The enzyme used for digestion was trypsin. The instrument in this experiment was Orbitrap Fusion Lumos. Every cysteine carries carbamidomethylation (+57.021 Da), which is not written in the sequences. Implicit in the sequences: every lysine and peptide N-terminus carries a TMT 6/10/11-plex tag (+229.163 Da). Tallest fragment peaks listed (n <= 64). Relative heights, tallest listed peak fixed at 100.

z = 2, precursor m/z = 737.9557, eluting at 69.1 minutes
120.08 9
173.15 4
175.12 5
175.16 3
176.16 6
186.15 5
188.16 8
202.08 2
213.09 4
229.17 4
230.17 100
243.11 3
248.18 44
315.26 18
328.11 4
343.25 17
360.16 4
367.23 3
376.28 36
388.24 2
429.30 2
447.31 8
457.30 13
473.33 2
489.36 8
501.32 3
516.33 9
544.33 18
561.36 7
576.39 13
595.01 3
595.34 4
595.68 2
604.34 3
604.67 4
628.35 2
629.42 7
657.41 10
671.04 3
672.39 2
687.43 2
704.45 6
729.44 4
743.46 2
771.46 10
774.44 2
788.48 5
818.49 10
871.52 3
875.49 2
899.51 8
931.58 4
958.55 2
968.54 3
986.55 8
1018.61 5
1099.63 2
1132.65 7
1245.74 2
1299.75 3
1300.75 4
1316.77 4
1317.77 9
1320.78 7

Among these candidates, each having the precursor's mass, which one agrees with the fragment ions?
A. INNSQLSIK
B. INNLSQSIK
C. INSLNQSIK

C: INSLNQSIK.

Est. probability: 99%
Peak identities:
* 202.08 = NS internal
* 230.17 = tag ion
* 243.11 = NQ internal
* 315.26 = a1
* 343.25 = b1
* 376.28 = y1
* 429.30 = a2
* 457.30 = b2
* 489.36 = y2
* 516.33 = a3
* 544.33 = b3
* 576.39 = y3
* 629.42 = a4
* 657.41 = b4
* 687.43 = y4-NH3
* 704.45 = y4
* 729.44 = precursor-NH3++
* 743.46 = a5
* 771.46 = b5
* 818.49 = y5
* 871.52 = a6
* 899.51 = b6
* 931.58 = y6
* 958.55 = a7
* 968.54 = b7-H2O
* 986.55 = b7
* 1018.61 = y7
* 1099.63 = b8
* 1132.65 = y8